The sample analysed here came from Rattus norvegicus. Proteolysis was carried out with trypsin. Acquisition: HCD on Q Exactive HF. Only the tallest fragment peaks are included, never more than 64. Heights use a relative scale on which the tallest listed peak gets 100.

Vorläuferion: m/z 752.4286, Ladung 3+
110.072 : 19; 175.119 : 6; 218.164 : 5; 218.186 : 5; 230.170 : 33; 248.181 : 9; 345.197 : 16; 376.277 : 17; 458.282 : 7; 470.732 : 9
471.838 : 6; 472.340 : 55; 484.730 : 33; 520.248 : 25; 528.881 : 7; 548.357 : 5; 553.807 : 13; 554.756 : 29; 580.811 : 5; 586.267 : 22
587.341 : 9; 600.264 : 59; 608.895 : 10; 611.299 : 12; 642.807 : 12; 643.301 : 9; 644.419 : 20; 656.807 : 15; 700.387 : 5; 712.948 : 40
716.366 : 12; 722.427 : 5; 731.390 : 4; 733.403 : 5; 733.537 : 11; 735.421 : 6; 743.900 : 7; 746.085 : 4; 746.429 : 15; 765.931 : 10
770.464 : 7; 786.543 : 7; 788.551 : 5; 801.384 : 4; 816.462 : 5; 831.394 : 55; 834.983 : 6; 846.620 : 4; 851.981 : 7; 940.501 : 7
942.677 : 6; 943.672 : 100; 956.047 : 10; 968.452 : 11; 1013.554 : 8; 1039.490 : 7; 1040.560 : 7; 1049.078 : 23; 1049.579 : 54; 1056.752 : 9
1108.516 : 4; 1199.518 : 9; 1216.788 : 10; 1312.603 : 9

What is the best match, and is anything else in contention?
* (+229.16)-DLEEDHAC(+57.02)IPIK(+229.16)K(+229.16): confident, 99%

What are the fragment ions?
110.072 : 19 imm. H; 175.119 : 6 ?; 218.164 : 5 ?; 218.186 : 5 ?; 230.170 : 33 tag ion; 248.181 : 9 ?; 345.197 : 16 b1; 376.277 : 17 y1; 458.282 : 7 b2; 470.732 : 9 ?
471.838 : 6 ?; 472.340 : 55 y4++; 484.730 : 33 b6++; 520.248 : 25 b7++; 528.881 : 7 y5++; 548.357 : 5 ?; 553.807 : 13 ?; 554.756 : 29 ?; 580.811 : 5 ?; 586.267 : 22 ?
587.341 : 9 ?; 600.264 : 59 b8++; 608.895 : 10 y6++; 611.299 : 12 ?; 642.807 : 12 ?; 643.301 : 9 ?; 644.419 : 20 y7++; 656.807 : 15 b9++; 700.387 : 5 ?; 712.948 : 40 y8++
716.366 : 12 b4; 722.427 : 5 ?; 731.390 : 4 ?; 733.403 : 5 ?; 733.537 : 11 y2; 735.421 : 6 ?; 743.900 : 7 ?; 746.085 : 4 ?; 746.429 : 15 precursor-H2O+++; 765.931 : 10 ?
770.464 : 7 y9++; 786.543 : 7 ?; 788.551 : 5 ?; 801.384 : 4 ?; 816.462 : 5 ?; 831.394 : 55 b5; 834.983 : 6 y10++; 846.620 : 4 y3; 851.981 : 7 ?; 940.501 : 7 b12++
942.677 : 6 ?; 943.672 : 100 y4; 956.047 : 10 y12++; 968.452 : 11 b6; 1013.554 : 8 ?; 1039.490 : 7 b7; 1040.560 : 7 ?; 1049.078 : 23 ?; 1049.579 : 54 ?; 1056.752 : 9 y5
1108.516 : 4 ?; 1199.518 : 9 b8; 1216.788 : 10 y6; 1312.603 : 9 b9

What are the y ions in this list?
y1, y2, y3, y4, y5, y6, y7, y8, y9, y10 and y12.